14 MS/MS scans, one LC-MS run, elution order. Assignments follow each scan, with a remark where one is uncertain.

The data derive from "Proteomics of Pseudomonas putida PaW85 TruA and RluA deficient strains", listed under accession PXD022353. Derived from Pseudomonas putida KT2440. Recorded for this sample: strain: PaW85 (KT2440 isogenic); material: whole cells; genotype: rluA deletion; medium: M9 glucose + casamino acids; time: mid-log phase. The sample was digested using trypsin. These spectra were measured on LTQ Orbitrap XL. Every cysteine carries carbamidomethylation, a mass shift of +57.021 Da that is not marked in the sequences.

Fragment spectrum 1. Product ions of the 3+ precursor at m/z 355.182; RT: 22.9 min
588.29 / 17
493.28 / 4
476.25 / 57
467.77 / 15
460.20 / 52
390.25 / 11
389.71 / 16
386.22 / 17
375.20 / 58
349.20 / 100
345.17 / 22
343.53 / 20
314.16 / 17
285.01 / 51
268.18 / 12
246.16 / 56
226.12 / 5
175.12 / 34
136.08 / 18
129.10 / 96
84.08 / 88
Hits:
1. RMGDKTEAR (confidence 0.99)
Share of listed intensity explained: 50% | Bond coverage: 6 of 8 | Protein: Biotin carboxylase (pycA, Q88C36)
Identified fragments:
  84.08 imm(K-NH3)
  175.12 y1
  246.16 y2
  345.17 b3
  375.20 y3
  460.20 b4
  476.25 y4
  588.29 b5

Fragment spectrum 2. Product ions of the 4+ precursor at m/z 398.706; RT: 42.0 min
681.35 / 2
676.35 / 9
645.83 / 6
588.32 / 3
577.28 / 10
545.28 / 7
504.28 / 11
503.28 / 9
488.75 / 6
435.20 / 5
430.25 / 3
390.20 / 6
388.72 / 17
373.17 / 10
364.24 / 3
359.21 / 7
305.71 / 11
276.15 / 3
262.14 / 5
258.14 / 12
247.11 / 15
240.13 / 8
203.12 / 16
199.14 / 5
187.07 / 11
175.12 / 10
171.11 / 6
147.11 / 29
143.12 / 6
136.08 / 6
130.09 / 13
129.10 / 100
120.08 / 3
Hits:
1. KMVADAGDKVTAEEK (confidence 0.99)
Share of listed intensity explained: 53% | Bond coverage: 8 of 14 | Protein: Chaperone protein DnaK (dnaK, Q88DU2)
Identified fragments:
  129.10 y1-H2O
  130.09 y1-NH3
  147.11 y1
  258.14 y2-H2O
  276.15 y2
  359.21 b3
  430.25 b4
  488.75 y9^2
  545.28 b5
  577.28 y5
  676.35 y6

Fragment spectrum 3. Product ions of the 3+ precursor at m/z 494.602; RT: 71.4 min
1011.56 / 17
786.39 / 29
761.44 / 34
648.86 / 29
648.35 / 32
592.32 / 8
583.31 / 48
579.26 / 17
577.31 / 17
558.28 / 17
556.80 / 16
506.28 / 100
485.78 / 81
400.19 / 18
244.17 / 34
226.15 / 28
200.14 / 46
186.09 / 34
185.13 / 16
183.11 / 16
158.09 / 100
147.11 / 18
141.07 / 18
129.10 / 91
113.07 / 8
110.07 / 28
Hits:
1. NALATPKDIAENPK (confidence 0.99)
Share of listed intensity explained: 65% | Bond coverage: 8 of 13 | Protein: NLPA lipoprotein (plpB, Q88CL5)
Identified fragments:
  129.10 y1-H2O
  147.11 y1
  158.09 a2
  185.13 int AL
  186.09 b2
  226.15 y2-H2O
  244.17 y2
  506.28 y9^2
  556.80 y10^2
  558.28 y5
  583.31 y11-H2O^2
  592.32 y11^2
  648.86 y12^2
  786.39 y7
  1011.56 y9

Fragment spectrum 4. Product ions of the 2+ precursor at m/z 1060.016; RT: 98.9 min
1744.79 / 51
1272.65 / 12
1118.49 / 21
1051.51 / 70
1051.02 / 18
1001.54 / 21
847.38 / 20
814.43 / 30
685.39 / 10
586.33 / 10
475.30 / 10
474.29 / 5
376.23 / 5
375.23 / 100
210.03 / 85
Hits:
1. [Gln->pyro-Glu]-QNLQHQDRDAQQIADISR (confidence 0.60)
2. none of these (confidence 0.40)
Identified fragments:
  375.23 y3
  847.38 b7
  1001.54 y9
  1051.02 precursor-H2O^2
  1051.51 precursor-NH3^2
  1118.49 b9
  1272.65 y11
  1744.79 b15

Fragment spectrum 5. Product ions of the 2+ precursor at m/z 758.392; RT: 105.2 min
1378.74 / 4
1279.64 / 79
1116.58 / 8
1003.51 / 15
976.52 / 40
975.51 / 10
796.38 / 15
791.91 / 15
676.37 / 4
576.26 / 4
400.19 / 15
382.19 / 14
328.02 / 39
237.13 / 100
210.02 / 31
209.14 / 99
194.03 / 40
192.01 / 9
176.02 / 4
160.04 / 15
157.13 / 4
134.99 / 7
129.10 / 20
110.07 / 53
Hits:
1. HVYITVNINEGEK (confidence 0.90)
Share of listed intensity explained: 63% | Bond coverage: 4 of 12 | Protein: Outer membrane protein assembly factor BamA (bamA, Q88HI4)
Identified fragments:
  110.07 imm(H)
  129.10 y1-H2O
  209.14 a2
  237.13 b2
  382.19 b3-H2O
  400.19 b3
  576.26 y5
  1003.51 y9
  1116.58 y10
  1279.64 y11

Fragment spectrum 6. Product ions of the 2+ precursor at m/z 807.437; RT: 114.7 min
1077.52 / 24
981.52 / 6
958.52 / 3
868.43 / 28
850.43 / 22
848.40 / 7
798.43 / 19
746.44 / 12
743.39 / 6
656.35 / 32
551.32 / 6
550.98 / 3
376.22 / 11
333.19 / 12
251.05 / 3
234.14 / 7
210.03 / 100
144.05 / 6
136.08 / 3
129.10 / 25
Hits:
1. AREWLPDIKEAASK (confidence 0.90)
Share of listed intensity explained: 49% | Bond coverage: 5 of 13 | Protein: methylmalonate-semialdehyde dehydrogenase (CoA acylating) (mmsA-II, Q88E01)
Identified fragments:
  129.10 y1-H2O
  234.14 y2
  376.22 y4
  656.35 b5
  746.44 y7
  798.43 precursor-H2O^2
  850.43 b7-H2O
  868.43 b7
  958.52 y9
  981.52 b8

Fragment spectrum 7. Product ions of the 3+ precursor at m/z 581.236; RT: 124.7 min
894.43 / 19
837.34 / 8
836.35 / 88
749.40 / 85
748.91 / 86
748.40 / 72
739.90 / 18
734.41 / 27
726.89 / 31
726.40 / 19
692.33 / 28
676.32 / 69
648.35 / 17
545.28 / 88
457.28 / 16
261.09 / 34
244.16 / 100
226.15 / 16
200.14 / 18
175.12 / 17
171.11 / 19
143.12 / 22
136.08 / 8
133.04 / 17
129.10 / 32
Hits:
1. MEMPGCSLCMGNQAR (confidence 0.90)
Share of listed intensity explained: 33% | Bond coverage: 5 of 14 | Protein: Aconitate hydratase B (acnB, Q88KF1)
Identified fragments:
  133.04 imm(C(cam))
  175.12 y1
  261.09 b2
  545.28 y5
  676.32 y6
  836.35 y7

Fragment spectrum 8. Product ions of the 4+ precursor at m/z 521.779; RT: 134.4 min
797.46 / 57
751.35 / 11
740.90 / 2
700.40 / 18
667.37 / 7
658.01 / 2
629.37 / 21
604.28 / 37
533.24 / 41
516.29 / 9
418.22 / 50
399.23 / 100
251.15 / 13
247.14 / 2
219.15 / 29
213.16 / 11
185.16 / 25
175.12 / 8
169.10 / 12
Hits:
1. IVLHLKKDEQEFADGWR (confidence 0.90)
Share of listed intensity explained: 45% | Bond coverage: 6 of 16 | Protein: Chaperone protein HtpG (htpG, Q88FB9)
Identified fragments:
  175.12 y1
  185.16 a2
  213.16 b2
  251.15 int LH
  418.22 y3
  533.24 y4
  604.28 y5
  667.37 b11^2
  740.90 b12^2
  751.35 y6
Probable second peptide in the scan: VFPAININR/2 at m/z 522.30, with b2 247.14, y4 516.29, y5 629.37, y6 700.40, y7 797.46

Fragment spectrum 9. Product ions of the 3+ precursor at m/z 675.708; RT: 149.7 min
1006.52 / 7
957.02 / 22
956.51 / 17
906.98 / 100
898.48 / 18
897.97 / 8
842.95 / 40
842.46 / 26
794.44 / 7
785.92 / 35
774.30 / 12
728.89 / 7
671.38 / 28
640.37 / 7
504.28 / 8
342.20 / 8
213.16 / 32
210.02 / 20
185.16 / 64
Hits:
1. IVELNDGGVGRDAAELLRK (confidence 0.90)
Share of listed intensity explained: 87% | Bond coverage: 6 of 18 | Protein: Alkyl hydroperoxide reductase C (ahpC, Q88K52)
Identified fragments:
  185.16 a2
  213.16 b2
  342.20 b3
  671.38 y13^2
  728.89 y14^2
  785.92 y15^2
  842.46 y16^2
  842.95 y16^2 13C
  897.97 y17-H2O^2
  898.48 y17-NH3^2
  906.98 y17^2
  956.51 y18^2
  957.02 y18^2 13C

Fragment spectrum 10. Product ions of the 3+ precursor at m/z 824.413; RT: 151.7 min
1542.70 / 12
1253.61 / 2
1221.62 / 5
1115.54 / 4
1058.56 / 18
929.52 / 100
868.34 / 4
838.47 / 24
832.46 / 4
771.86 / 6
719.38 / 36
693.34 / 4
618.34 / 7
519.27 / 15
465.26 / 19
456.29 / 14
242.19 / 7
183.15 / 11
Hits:
1. LKEEYKVECAYEPITVWSAR (confidence 0.90)
Share of listed intensity explained: 79% | Bond coverage: 8 of 19 | Protein: Peptide chain release factor 3 (prfC, Q88PH8)
Identified fragments:
  242.19 b2
  465.26 y8^2
  519.27 y4
  618.34 y5
  719.38 y6
  771.86 b12^2
  832.46 y7
  929.52 y8
  1058.56 y9
  1221.62 y10
  1542.70 b12

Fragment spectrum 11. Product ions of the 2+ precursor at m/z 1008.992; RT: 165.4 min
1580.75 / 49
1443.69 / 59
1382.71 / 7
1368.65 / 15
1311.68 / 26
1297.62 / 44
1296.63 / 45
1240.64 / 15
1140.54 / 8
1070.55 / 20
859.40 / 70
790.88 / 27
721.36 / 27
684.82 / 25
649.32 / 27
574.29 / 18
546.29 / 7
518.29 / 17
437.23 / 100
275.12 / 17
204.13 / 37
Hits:
1. WIHHFGVSDFAAMTNVGK (confidence 0.99)
Share of listed intensity explained: 90% | Bond coverage: 9 of 17 | Protein: Dual-specificity RNA methyltransferase RlmN (rlmN, Q88PK0)
Identified fragments:
  204.13 y2
  275.12 int HH
  437.23 b3
  518.29 y5
  546.29 a4
  574.29 b4
  649.32 y6
  684.82 b12^2
  721.36 b5
  790.88 y15^2
  859.40 y16^2
  1140.54 y11
  1296.63 y13
  1297.62 b11
  1368.65 b12
  1443.69 y14
  1580.75 y15

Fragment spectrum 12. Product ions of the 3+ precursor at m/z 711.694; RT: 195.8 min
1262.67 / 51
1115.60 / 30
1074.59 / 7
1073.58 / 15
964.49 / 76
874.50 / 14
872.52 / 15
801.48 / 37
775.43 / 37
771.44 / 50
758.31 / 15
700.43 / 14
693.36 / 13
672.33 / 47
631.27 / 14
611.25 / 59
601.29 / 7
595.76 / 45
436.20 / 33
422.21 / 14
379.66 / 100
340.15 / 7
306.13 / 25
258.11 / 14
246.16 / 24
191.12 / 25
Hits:
1. DRDSHFIFGDAATAVLLER (confidence 0.65)
2. DRDSHFIFGDAATAVLIER (confidence 0.20)
3. none of these (confidence 0.15)
Mass alone cannot separate the I and L versions.
Identified fragments, taking the likeliest candidate:
  258.11 int DAA
  306.13 b5^2
  379.66 b6^2
  436.20 b7^2
  595.76 b10^2
  611.25 b5
  631.27 b11^2
  700.43 y6
  758.31 b6
  801.48 y7
  872.52 y8
  1115.60 y11
  1262.67 y12

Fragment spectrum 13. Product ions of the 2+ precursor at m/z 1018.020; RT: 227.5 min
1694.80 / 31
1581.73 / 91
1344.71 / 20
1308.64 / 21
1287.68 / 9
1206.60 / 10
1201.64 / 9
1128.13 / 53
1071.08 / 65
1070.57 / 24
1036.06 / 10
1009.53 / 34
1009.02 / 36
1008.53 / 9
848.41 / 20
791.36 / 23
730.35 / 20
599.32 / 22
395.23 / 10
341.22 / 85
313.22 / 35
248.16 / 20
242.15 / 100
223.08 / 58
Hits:
1. AGLVIGTDHAAEAVMGFFTK (confidence 0.90)
Share of listed intensity explained: 63% | Bond coverage: 9 of 19 | Protein: NH(3)-dependent NAD(+) synthetase (nadE, Q88DF6)
Identified fragments:
  242.15 b3
  248.16 y2
  313.22 a4
  341.22 b4
  395.23 y3
  599.32 y5
  730.35 y6
  791.36 y15^2
  1009.02 precursor-H2O^2
  1206.60 b13
  1287.68 b14-H2O
  1308.64 y12
  1581.73 y15
  1694.80 y16

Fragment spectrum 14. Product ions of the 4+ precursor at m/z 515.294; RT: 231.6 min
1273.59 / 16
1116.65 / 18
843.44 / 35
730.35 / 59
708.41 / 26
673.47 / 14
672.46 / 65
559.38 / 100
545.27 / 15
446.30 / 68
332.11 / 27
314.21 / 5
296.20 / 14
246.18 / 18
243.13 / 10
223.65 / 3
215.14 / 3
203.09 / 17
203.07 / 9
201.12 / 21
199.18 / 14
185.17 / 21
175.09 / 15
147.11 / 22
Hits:
1. KVMDAGQLVSDELIISLVK (confidence 0.99)
Share of listed intensity explained: 82% | Bond coverage: 10 of 18 | Protein: Adenylate kinase (adk, P0A136)
Identified fragments:
  147.11 y1
  201.12 int IS
  203.07 int SD
  215.14 y4-NH3^2
  243.13 int EL
  246.18 y2
  296.20 int IIS-H2O
  314.21 int IIS
  332.11 int SDE
  446.30 y4
  545.27 b5
  559.38 y5
  672.46 y6
  730.35 b7
  843.44 b8
  1116.65 y10
  1273.59 b12